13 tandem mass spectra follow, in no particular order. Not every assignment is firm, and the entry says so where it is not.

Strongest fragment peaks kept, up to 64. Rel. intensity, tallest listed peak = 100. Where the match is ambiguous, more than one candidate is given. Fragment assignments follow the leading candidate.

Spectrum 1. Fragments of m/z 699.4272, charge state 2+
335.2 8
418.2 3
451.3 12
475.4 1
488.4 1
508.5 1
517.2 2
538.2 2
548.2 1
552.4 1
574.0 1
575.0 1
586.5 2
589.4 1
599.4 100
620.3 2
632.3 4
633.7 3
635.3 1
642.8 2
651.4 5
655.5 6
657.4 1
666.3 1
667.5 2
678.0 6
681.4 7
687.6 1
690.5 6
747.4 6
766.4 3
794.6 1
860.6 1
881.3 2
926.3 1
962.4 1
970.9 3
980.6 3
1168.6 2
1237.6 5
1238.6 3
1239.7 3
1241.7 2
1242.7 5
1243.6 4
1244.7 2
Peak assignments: 451.3 -> y1 +K(+304.21), 651.4 -> y3 +LS, 766.4 -> y4 +D, 881.3 -> y5 +N(+0.98), 980.6 -> y6 +V, 418.2 -> b1 +(+304.21)-L, 632.3 -> b3 +VN(+0.98), 747.4 -> b4 +D, 690.5 -> prec-H2O^2
Sequence: (+304.21)-LVN(+0.98)DLSK(+304.21)
Posterior probability: 0.99

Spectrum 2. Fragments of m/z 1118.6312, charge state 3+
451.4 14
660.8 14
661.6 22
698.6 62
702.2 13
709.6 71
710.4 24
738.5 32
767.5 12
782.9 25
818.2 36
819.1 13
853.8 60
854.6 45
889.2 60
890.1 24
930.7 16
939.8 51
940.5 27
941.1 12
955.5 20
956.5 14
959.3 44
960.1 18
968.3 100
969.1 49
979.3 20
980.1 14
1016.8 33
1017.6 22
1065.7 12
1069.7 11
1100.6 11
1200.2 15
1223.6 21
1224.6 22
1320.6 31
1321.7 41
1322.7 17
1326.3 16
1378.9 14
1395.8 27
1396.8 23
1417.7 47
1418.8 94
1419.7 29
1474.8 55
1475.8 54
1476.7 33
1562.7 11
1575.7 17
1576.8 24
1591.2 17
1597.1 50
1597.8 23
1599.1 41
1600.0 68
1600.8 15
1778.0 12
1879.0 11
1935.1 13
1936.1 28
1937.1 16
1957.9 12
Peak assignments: 451.4 -> y1 +K(+304.21), 767.5 -> y4 +STQ, 955.5 -> y6 +TS, 1069.7 -> y7 +N, 1223.6 -> y9 +PG, 1320.6 -> y10 +P, 660.8 -> y10^2, 1417.7 -> y11 +P, 709.6 -> y11^2, 1575.7 -> y13 +TG, 979.3 -> y18^2, 702.2 -> b4, 1395.8 -> b8, 698.6 -> b8^2, 782.9 -> b10^2 +PA, 818.2 -> b11^2 +A, 853.8 -> b12^2 +A, 889.2 -> b13^2 +A, 939.8 -> b14^2 +T, 1935.1 -> b15 +G, 968.3 -> b15^2, 1016.8 -> b16^2 +P, 959.3 -> b15-H2O^2, 930.7 -> y17^2 or b14-H2O^2, 1474.8 -> y12 or y25^2, 956.5 -> y6 13C, 1396.8 -> b8 13C
Sequence: (+304.21)-VLGQSSSK(+304.21)PAAAATGPPPGNTSSTQK(+304.21) selected as M+2
Posterior probability: 0.95

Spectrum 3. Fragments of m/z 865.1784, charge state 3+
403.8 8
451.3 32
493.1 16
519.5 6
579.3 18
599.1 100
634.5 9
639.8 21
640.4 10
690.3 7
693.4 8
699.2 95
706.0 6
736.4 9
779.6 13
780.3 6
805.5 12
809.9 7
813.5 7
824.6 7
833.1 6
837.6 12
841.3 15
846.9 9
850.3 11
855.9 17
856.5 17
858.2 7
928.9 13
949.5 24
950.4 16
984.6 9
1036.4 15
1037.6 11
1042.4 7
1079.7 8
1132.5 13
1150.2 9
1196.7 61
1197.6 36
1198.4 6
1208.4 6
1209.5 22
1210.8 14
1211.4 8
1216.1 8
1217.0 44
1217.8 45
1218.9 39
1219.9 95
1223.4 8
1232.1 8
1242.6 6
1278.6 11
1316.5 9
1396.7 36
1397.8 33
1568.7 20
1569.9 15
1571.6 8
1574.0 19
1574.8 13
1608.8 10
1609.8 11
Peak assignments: 451.3 -> y1 +K(+304.21), 984.6 -> y3 +TK(+304.21), 493.1 -> y3^2, 813.5 -> y9^2, 928.9 -> y11^2 +MV, 634.5 -> b6^2, 1608.8 -> b9 +EPD, 855.9 -> b10^2 +T, 949.5 -> b3-H2O, 599.1 -> b5^2 or y5^2, 699.2 -> y7^2 or b7^2, 846.9 -> b10-NH3^2 or b10-H2O^2, 1196.7 -> y5 or b5, 1396.7 -> b7 or y7, 950.4 -> b3-H2O 13C, 1609.8 -> b9 13C
Sequence: (+304.21)-K(+304.21)MVNDAEPDTK(+304.21)K(+304.21) selected as M+1
Posterior probability: 0.90
Competing matches: (+304.21)-K(+304.21)MVN(+0.98)DAEPDTK(+304.21)K(+304.21) (0.10)
Deamidation and a 13C precursor both add about 1 Da.

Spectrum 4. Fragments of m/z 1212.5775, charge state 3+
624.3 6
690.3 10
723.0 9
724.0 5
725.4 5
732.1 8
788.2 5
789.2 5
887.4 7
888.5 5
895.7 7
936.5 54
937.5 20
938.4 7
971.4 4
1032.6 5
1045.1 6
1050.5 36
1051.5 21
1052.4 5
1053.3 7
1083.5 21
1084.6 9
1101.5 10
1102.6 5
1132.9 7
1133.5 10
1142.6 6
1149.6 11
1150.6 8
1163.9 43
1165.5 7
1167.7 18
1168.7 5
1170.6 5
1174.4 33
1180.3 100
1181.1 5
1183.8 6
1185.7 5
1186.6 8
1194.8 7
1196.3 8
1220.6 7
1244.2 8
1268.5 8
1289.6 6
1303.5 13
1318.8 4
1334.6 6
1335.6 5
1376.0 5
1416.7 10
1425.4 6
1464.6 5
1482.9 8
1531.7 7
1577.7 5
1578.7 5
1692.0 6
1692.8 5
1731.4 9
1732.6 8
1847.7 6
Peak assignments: 624.3 -> y6, 725.4 -> y7 +T, 936.5 -> y9 +PN, 1050.5 -> y10 +N, 1149.6 -> y11 +V, 1220.6 -> y12 +A, 1334.6 -> y13 +N, 1577.7 -> y15 +DQ, 1268.5 -> y24^2, 788.2 -> b4, 887.4 -> b5 +V, 1101.5 -> b7 +TI, 1303.5 -> b9 +SD, 1416.7 -> b10 +I, 1531.7 -> b11 +D, 1244.2 -> b20^2, 1731.4 -> b30^2, 1032.6 -> y10-H2O, 723.0 -> y14-H2O^2, 690.3 -> b4-H3PO4, 971.4 -> b6-NH3, 1083.5 -> b7-H2O, 1170.6 -> b8-H2O, 1318.8 -> b10-H3PO4, 1142.6 -> b18-H2O^2, 1180.3 -> prec-H3PO4^3, 937.5 -> y9 13C, 1051.5 -> y10 13C, 1084.6 -> b7-H2O 13C, 1150.6 -> y11 13C, 1335.6 -> y13 13C, 1578.7 -> y15 13C
Sequence: (+304.21)-SNS(+79.97)DVTISDIDAEDVLDQNAVNPNTGAALHR
Posterior probability: 0.65
Competing matches: (+304.21)-S(+79.97)NSDVTISDIDAEDVLDQNAVNPNTGAALHR (0.30)
The fragments leave the site open.

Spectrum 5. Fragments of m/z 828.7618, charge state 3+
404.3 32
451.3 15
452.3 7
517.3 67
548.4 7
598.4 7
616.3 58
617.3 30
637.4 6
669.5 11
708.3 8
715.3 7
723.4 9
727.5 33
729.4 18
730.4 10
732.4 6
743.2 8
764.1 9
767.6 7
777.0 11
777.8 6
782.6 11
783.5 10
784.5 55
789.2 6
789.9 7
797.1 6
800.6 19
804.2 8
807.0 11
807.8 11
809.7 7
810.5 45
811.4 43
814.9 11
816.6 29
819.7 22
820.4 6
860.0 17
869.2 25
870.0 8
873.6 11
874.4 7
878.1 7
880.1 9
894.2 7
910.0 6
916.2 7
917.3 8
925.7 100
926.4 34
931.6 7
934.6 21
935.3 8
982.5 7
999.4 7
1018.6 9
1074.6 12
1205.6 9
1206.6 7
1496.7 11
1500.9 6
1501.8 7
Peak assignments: 616.3 -> y6, 729.4 -> y7 +L, 931.6 -> y9 +TT, 1018.6 -> y10 +S, 743.2 -> y15^2, 789.2 -> b4, 999.4 -> b6 +PL, 669.5 -> b10^2, 777.0 -> b12^2 +QS, 878.1 -> b14^2 +TT, 934.6 -> b15^2 +L, 925.7 -> b15-H2O^2, 617.3 -> y6 13C, 730.4 -> y7 13C
Sequence: (+304.21)-SM(+15.99)C(+45.99)TPLPVAAQSTTLPSLSGR selected as M+1
Posterior probability: 0.85

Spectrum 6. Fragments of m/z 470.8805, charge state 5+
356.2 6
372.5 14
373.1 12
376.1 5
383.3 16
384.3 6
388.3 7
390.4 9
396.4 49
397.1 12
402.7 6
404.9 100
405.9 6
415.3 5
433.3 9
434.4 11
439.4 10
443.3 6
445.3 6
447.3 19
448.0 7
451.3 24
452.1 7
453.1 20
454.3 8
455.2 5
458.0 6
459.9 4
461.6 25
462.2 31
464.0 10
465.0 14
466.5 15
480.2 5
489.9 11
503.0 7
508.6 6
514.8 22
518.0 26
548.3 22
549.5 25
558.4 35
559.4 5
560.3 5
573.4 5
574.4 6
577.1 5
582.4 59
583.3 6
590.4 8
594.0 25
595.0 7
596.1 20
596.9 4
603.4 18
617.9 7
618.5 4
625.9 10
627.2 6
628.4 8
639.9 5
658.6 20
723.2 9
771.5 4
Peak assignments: 451.3 -> y1 +K(+304.21), 558.4 -> y6^2, 594.0 -> y7^2 +A, 396.4 -> y7^3, 658.6 -> y8^2 +E, 723.2 -> y9^2 +E, 376.1 -> b1 +(+304.21)-A, 404.9 -> b2^2 +K(+304.21), 518.0 -> b4^2 +PE, 582.4 -> b5^2 +E, 452.1 -> y1 13C
Sequence: (+304.21)-AK(+304.21)PEEAHREELK(+304.21) selected as M+1
Posterior probability: 0.99

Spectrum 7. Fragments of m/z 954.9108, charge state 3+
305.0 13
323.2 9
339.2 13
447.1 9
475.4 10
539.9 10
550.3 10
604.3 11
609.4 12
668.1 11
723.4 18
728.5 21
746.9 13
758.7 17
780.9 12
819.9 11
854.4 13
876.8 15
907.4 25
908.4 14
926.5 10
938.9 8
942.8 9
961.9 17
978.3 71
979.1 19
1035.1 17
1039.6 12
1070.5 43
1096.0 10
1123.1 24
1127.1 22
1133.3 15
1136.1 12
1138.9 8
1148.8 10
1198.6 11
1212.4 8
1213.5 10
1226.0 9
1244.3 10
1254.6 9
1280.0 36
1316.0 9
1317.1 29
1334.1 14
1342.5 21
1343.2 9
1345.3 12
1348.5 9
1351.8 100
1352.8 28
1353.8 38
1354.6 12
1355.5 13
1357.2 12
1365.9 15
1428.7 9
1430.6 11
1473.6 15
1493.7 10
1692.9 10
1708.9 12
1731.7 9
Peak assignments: 609.4 -> y3 +TGK(+304.21), 723.4 -> y4 +N, 907.4 -> y6 +LA, 475.4 -> b2 +(+304.21)-AV, 978.3 -> b9^2, 1035.1 -> b10^2 +L, 1070.5 -> b11^2 +A, 1127.1 -> b12^2 +N, 908.4 -> y6 13C
Sequence: (+304.21)-AVLEEK(+304.21)EK(+304.21)DLANTGK(+304.21) selected as M+1
Posterior probability: 0.40

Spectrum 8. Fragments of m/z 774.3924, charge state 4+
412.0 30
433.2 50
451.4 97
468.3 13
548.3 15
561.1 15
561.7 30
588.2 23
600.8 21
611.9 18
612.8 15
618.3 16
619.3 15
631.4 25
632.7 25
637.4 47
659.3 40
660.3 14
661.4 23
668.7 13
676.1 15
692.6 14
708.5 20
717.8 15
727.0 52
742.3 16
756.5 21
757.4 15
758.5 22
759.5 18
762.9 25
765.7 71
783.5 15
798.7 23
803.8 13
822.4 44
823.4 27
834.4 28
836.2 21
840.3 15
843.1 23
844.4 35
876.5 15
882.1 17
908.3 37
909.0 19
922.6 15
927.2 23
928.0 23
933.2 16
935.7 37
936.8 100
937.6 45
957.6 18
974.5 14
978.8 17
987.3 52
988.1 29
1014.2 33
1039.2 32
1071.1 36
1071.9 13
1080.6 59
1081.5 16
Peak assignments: 588.2 -> y4, 758.5 -> y6 +GL, 908.3 -> y15^2, 936.8 -> y16^2 +G, 987.3 -> y17^2 +T, 433.2 -> b1 +(+304.21)-Q, 659.3 -> b3 +PE, 822.4 -> b4 +Y, 844.4 -> b13^2, 974.5 -> b15^2 +PY, 660.3 -> b3 13C, 823.4 -> b4 13C
Sequence: (+304.21)-QPEYLDATGGTLHPYQMEGLNWLR selected as M+1
Posterior probability: 0.90

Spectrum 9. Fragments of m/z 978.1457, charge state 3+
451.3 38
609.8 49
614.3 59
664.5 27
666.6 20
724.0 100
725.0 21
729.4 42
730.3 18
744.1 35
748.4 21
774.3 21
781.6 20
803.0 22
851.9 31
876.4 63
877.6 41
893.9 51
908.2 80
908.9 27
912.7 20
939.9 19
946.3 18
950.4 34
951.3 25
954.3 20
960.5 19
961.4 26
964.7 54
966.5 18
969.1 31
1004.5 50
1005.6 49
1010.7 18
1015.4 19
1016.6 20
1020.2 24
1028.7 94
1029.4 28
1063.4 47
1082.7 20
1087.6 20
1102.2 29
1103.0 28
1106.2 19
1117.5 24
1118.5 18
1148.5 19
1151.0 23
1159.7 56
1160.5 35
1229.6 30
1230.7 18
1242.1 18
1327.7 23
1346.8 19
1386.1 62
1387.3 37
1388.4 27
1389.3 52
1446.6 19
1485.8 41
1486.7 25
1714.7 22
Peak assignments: 451.3 -> y1 +K(+304.21), 614.3 -> y2 +Y, 729.4 -> y3 +D, 876.4 -> y4 +F, 1004.5 -> y5 +Q, 1117.5 -> y6 +L, 1230.7 -> y7 +L, 1327.7 -> y8 +P, 664.5 -> y8^2, 1485.8 -> y10 +TG, 748.4 -> b4, 954.3 -> b6 +C(+45.99)G, 666.6 -> b9^2 +TFE, 1446.6 -> b10 +D, 724.0 -> b10^2, 774.3 -> b11^2 +T, 803.0 -> b12^2 +G, 851.9 -> b13^2 +P, 908.2 -> b14^2 +L, 964.7 -> b15^2 +L, 1028.7 -> b16^2 +Q, 1102.2 -> b17^2 +F, 1159.7 -> b18^2 +D, 1151.0 -> b18-NH3^2 or b18-H2O^2, 730.3 -> y3 13C, 1118.5 -> y6 13C, 1486.7 -> y10 13C
Sequence: (+304.21)-GRDDC(+45.99)GTFEDTGPLLQFDYK(+304.21) selected as M+1
Posterior probability: 0.99

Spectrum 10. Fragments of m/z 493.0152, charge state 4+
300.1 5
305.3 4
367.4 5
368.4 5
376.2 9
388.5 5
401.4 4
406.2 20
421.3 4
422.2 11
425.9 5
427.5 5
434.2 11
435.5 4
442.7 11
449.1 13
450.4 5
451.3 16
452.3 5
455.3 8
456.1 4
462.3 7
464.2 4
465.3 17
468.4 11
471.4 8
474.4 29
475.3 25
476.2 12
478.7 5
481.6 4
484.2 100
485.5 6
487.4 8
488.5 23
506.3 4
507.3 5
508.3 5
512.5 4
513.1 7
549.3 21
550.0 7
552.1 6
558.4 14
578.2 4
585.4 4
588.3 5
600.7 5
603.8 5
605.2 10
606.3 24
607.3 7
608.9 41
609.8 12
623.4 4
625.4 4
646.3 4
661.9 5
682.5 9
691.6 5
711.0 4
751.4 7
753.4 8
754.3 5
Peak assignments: 451.3 -> y1 +K(+304.21), 751.4 -> y3 +YH, 376.2 -> y3^2, 558.4 -> y6^2 +QHV, 608.9 -> y7^2 +T, 434.2 -> b1 +(+304.21)-E, 549.3 -> b2 +N(+0.98), 606.3 -> b3 +G, 753.4 -> b4 +F, 406.2 -> a1, 682.5 -> y8^2 or b9-H2O^2, 488.5 -> prec-H2O^4, 452.3 -> y1 13C, 607.3 -> b3 13C, 754.3 -> b4 13C
Sequence: (+304.21)-EN(+0.98)GFTQHVYHK(+304.21)
Posterior probability: 0.98

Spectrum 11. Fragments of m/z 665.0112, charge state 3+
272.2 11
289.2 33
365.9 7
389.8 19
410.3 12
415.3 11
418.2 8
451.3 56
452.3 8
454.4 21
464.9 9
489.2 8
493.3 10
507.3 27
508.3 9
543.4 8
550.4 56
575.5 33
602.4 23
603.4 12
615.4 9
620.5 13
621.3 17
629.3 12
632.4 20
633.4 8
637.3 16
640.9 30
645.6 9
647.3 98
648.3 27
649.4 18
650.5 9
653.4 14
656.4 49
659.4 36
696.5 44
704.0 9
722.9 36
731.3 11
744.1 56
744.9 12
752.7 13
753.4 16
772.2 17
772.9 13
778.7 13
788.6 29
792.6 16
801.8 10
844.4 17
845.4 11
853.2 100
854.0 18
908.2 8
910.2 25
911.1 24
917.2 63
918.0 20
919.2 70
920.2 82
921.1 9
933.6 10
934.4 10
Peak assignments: 289.2 -> y2 +NR, 418.2 -> y3 +E, 489.2 -> y4 +A, 602.4 -> y5 +L, 731.3 -> y6 +E, 844.4 -> y7 +L, 744.1 -> y12^2, 801.8 -> y13^2 +N(+0.98), 507.3 -> b2 +(+304.21)-SN(+0.98), 389.8 -> b4^2 +RD, 454.4 -> b5^2 +E, 575.5 -> b7^2 +LE, 696.5 -> b9^2 +LE, 788.6 -> b11^2 +LA, 853.2 -> b12^2 +E, 910.2 -> b13^2 +N, 272.2 -> y2-NH3, 659.4 -> prec-H2O^3, 508.3 -> b2 13C, 603.4 -> y5 13C, 845.4 -> y7 13C
Sequence: (+304.21)-SN(+0.98)RDELELELAENR
Posterior probability: 0.95

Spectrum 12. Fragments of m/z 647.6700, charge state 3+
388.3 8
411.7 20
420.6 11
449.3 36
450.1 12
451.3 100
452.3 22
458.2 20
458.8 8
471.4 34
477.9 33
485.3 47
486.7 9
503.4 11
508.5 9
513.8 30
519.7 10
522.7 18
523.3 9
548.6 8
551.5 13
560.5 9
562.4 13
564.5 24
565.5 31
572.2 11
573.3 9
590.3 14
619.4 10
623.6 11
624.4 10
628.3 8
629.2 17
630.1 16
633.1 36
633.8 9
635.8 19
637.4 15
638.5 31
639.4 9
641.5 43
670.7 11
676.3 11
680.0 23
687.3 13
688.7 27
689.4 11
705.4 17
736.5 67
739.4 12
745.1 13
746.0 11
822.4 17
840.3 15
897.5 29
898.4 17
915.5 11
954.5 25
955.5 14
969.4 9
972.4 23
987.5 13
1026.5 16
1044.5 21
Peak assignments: -
Sequence: no confident match

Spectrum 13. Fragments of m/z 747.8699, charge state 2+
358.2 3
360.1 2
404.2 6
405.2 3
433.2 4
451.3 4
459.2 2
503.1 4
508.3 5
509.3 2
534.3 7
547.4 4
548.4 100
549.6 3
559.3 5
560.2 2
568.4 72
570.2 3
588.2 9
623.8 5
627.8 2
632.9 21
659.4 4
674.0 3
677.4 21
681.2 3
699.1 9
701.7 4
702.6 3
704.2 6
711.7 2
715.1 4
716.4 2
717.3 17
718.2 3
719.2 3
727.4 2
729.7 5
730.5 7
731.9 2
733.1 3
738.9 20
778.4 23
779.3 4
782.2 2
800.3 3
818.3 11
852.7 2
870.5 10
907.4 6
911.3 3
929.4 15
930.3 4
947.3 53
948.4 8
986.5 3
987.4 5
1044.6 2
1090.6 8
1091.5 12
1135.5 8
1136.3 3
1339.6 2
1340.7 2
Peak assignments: 451.3 -> y1 +K(+304.21), 548.4 -> y2 +P, 677.4 -> y3 +E, 778.4 -> y4 +T, 907.4 -> y5 +E, 1135.5 -> y7 +PM, 568.4 -> y7^2, 632.9 -> y8^2 +E, 360.1 -> b3 +TEE, 588.2 -> b5 +PM, 717.3 -> b6 +E, 818.3 -> b7 +T, 947.3 -> b8 +E, 433.2 -> y1-H2O, 659.4 -> y3-H2O, 570.2 -> b5-H2O, 800.3 -> b7-H2O, 929.4 -> b8-H2O, 738.9 -> prec-H2O^2, 549.6 -> y2 13C, 718.2 -> b6 13C, 779.3 -> y4 13C, 930.3 -> b8-H2O 13C, 948.4 -> b8 13C, 1136.3 -> y7 13C
Sequence: TEEPMETEPK(+304.21)
Posterior probability: 0.99

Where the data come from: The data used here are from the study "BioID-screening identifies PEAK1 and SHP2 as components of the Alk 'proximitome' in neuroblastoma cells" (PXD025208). In terms of species, the sample is from Homo sapiens. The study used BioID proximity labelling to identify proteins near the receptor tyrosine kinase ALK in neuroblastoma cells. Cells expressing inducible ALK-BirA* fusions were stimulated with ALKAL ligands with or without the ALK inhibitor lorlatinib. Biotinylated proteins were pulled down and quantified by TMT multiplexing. The peptides come from proteins digested with trypsin. Fragmentation was carried out by CID, with Orbitrap Fusion Lumos as the instrument. Low-resolution MS/MS; allow 0.5 m/z on fragment masses.